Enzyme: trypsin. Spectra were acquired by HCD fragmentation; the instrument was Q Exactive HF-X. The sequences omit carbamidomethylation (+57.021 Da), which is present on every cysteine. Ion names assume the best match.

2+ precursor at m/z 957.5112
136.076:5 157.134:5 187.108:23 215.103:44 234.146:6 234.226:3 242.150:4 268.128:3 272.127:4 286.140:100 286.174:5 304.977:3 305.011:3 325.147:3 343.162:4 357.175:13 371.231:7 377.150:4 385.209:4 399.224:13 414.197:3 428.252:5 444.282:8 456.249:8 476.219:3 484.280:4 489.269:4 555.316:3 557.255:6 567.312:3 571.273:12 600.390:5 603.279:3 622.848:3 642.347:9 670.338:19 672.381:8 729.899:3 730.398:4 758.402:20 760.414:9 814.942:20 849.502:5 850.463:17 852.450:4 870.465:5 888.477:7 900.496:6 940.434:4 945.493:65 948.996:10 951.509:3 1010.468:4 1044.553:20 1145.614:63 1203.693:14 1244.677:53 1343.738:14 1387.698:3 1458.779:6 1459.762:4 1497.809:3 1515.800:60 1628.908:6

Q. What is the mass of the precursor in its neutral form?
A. Subtract 1.00728 from the m/z and multiply the result by 2: 1913.008 Da.

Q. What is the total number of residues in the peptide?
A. 18 residues.

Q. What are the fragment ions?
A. b3 at 286.140, y8 at 945.493, y10 at 1145.614, y14 at 1515.800, y11 at 1244.677, b2 at 215.103, a2 at 187.108, y15 2+ at 814.942, y14 2+ at 758.402, y9 at 1044.553, b7 at 670.338, y16 2+ at 850.463, y12 at 1343.738, b4 at 399.224, internal AIGD at 357.175, b6 at 571.273, precursor-NH3 2+ at 948.996, a7 at 642.347, y6 at 760.414, b5 at 456.249, y4 at 444.282, y12 2+ at 672.381, a4 at 371.231, y7 at 888.477, y2 at 234.146, y13 at 1458.779, a5 at 428.252, y5 at 600.390, b9 at 870.465, b9-H2O at 852.450, internal GDV at 272.127, internal IGDV at 385.209, y13 2+ iso1 at 730.398, internal AIG at 242.150, b10-H2O at 951.509, b3-H2O at 268.128, y13 2+ at 729.899, y14-H2O at 1497.809, y11 2+ at 622.848

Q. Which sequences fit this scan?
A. {"DVAIGDVVTVGQCRPLSK": "secure, 99%"}

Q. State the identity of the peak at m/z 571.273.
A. Assignment for m/z 571.273: b6, i.e. the first 6 residues (DVAIGD), charge 1+.

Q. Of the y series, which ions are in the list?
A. y2, y4, y5, y6, y7, y8, y9, y10, y11, y12, y13, y14, y15 and y16.

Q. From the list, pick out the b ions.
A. b2, b3, b4, b5, b6, b7 and b9.